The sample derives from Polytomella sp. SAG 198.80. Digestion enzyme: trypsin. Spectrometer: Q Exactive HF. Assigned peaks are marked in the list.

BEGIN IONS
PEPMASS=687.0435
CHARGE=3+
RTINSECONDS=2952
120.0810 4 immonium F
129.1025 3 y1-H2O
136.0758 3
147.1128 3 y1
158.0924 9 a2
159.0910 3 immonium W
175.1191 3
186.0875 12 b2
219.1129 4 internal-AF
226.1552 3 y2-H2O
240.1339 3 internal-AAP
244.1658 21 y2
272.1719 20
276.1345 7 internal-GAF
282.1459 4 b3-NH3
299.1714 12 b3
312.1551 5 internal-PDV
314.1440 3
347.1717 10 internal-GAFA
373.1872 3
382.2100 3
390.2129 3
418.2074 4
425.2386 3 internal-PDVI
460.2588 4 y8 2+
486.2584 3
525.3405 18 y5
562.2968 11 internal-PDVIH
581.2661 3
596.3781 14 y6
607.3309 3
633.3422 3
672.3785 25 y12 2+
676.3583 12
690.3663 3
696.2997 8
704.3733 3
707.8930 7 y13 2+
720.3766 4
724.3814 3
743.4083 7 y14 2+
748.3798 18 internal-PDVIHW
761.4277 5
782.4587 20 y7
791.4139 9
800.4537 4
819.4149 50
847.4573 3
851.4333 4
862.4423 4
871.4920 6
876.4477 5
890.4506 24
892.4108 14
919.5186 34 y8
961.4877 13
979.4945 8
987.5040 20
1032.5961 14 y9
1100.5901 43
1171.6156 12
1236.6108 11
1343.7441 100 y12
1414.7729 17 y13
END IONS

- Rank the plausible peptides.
  NAIGAFAAPDVIHWAPALPK - 0.99

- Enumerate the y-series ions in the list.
  y1, y2, y5, y6, y7, y8, y9, y12, y13 and y14.

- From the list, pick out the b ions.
  b2 and b3.

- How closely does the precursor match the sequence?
  Theoretical m/z = 687.0423, thus error = +1.7 ppm.